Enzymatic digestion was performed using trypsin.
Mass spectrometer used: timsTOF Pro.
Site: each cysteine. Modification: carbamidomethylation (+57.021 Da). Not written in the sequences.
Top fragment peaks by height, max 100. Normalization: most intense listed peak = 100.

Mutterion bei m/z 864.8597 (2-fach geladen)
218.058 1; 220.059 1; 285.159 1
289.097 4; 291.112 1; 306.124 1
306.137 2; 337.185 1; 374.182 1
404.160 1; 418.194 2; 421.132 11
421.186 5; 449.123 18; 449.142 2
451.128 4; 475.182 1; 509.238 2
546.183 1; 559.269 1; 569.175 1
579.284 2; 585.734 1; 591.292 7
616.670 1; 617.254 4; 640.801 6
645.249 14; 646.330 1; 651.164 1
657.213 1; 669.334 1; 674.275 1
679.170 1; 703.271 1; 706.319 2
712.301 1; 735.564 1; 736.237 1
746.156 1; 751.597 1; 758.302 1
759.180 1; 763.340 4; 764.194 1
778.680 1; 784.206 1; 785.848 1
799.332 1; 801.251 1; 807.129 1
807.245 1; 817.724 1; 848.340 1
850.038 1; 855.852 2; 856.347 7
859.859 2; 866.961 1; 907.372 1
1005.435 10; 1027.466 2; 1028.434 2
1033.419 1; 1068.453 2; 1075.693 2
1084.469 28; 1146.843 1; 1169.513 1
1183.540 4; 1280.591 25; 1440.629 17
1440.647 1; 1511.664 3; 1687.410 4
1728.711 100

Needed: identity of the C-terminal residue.
The residue is lysine (K).

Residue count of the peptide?
Residue count: 16.

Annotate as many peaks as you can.
p 1728.711
y10 1084.469
y12 1280.591
b4 449.123
y13 1440.629
b6 645.249
a4 421.132
p-NH3 2+ 856.347
y5 591.292
y12 2+ 640.801
y3 421.186
a6 617.254
b3 289.097
y11 1183.540
y7 763.340
y14 1511.664
y6 706.319
p-H2O 2+ 855.852
y13-NH3 2+ 712.301
b5 546.183
y3-NH3 404.160
b2 218.058

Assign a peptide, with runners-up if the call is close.
CGACPVGYTGDGINCK
Probability: 0.99

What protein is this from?
Thrombospondin-1 (A0A8C7QVE2, Oncorhynchus mykiss), residues 574 to 589; it is shared, with other genes numbering 12.

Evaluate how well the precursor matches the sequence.
We calculate m/z 864.8606, so the error is -1.0 ppm.

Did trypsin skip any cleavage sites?
No missed cleavages.